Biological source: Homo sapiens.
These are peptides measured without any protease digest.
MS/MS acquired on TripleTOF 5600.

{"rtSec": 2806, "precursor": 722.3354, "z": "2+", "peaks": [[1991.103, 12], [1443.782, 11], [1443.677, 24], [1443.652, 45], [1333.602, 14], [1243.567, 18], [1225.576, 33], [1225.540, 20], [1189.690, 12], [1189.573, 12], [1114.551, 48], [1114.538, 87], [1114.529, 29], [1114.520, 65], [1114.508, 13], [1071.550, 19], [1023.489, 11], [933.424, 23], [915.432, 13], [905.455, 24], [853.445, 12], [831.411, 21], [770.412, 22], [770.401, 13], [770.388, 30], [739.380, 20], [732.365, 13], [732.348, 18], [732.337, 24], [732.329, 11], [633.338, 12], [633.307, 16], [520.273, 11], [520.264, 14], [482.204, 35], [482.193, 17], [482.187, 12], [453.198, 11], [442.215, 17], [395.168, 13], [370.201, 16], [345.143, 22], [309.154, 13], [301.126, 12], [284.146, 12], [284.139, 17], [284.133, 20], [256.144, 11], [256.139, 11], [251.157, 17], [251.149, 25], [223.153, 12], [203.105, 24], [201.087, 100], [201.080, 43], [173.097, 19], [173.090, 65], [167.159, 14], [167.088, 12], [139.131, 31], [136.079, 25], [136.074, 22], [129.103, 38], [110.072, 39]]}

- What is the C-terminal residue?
  Tyrosine, symbol Y.

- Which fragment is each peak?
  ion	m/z
y2 +YY	345.14
y3 +H	482.20
y5 +HL	732.35
y6 +V	831.41
y8 +PW	1114.55
y9 +E	1243.57
b2 +AE	201.09
y9-H2O	1225.58
a2	173.09
precursor	1443.68
PWVH internal	520.26
PWVHLH internal	770.41
immonium H	110.07
immonium Y	136.07

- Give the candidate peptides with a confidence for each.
  1) AEEPWVHLHYY (0.99)